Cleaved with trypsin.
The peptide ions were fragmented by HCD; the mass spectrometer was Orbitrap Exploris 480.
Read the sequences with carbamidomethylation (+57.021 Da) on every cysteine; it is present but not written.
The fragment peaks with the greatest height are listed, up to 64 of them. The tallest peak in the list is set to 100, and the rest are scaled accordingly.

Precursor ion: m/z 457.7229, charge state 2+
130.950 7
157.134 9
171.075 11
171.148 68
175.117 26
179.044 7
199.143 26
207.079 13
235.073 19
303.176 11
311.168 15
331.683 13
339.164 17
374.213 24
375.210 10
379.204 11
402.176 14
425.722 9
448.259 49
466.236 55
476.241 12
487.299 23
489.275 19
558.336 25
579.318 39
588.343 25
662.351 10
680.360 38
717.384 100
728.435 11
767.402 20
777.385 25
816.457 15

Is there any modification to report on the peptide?
Yes, the following: oxidation on M1.

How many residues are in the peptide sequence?
A total of 8 residues.

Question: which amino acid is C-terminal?
The residue is arginine (R).

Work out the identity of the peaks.
y_1 +R (175.117), y_3 +GF (379.204), y_4 +S (466.236), y_5 +L (579.318), y_6 +T (680.360), y_7 +S (767.402), b_2 +M(+15.99)S (235.073), y_6-H2O (662.351), y_6-H2O^2 (331.683), b_2-CH4SO (171.075), a_2 (207.079), p-CH4SO^2 (425.722)

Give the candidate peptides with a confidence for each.
M(+15.99)STLSGFR
Chance of being right: 0.99

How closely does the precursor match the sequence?
Calc. m/z 457.7237, error -1.6 ppm.